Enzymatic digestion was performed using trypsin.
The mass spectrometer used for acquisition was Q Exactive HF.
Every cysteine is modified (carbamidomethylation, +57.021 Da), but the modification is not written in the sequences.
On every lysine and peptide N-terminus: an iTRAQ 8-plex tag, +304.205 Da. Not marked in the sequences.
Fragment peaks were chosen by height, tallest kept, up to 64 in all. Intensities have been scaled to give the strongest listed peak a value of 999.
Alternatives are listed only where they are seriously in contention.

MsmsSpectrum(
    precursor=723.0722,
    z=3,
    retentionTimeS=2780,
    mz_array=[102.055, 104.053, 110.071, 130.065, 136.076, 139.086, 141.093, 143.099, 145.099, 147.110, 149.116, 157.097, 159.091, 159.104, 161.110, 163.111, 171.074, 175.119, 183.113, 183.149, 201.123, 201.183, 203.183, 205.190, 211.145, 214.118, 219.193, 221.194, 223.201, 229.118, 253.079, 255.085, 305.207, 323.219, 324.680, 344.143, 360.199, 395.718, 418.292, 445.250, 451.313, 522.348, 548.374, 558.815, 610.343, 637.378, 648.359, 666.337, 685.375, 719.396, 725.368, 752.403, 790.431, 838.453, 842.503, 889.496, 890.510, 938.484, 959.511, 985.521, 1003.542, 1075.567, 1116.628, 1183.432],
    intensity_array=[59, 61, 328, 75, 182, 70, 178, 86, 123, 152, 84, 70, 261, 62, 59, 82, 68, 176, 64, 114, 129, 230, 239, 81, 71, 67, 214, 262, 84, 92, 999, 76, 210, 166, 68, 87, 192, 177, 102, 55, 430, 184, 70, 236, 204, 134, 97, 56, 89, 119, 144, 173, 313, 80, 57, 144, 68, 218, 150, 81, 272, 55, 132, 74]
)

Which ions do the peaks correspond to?
y1 451.313
y2 522.348
y3 637.378
y4 752.403
y5 938.484
b3 648.359
b4 719.396
b5 790.431
b6 889.496
b7 1003.542
b8 1116.628
b7-H2O 985.521
immonium W 159.091

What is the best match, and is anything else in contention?
* TNQAAVNLIWDDAK [0.99]